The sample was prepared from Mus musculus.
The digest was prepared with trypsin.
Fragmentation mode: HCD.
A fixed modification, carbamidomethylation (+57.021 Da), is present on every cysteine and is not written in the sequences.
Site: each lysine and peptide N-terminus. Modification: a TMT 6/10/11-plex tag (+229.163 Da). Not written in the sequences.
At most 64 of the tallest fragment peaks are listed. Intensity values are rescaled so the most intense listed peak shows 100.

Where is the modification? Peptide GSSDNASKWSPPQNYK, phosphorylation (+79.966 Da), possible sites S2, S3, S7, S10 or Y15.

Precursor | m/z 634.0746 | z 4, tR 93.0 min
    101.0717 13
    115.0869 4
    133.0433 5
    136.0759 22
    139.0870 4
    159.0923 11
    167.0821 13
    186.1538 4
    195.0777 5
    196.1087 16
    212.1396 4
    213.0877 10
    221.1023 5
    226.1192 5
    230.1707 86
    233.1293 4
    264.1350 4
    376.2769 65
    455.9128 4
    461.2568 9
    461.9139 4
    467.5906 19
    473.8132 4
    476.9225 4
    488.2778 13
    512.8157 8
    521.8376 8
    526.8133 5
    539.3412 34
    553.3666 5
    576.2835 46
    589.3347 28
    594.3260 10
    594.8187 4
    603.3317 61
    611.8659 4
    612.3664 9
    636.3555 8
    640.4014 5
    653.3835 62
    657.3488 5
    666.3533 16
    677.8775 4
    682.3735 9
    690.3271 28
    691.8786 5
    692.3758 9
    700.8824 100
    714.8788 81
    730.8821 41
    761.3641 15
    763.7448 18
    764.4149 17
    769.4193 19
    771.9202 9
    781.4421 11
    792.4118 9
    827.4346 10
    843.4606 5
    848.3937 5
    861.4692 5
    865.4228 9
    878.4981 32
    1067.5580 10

The modified site is S10, giving GSSDNASKWS[Phospho]PPQNYK. Checked against b8++ at 603.3317 and b7 at 848.3937: S10 fits, no fit for S7. Compatible with y2 at 539.3412, y3 at 653.3835 and y5 at 878.4981: S10. Not compatible: Y15. Supporting ion data: b4 at 576.2835, b8++ at 603.3317 and b5 at 690.3271. Fit: S10, not S3.

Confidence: 98%
Peak identities:
101.0717 imm Q
136.0759 imm Y
159.0923 imm W
226.1192 internal PQ
230.1707 tag ion
376.2769 y1
461.2568 b3
488.2778 y6++
539.3412 y2
576.2835 b4
594.3260 b8-H2O++
594.8187 b8-NH3++
603.3317 b8++
636.3555 y3-NH3
653.3835 y3
690.3271 b5
730.8821 b10-H3PO4++
761.3641 b6
764.4149 y4-NH3
781.4421 y4
848.3937 b7
861.4692 y5-NH3
878.4981 y5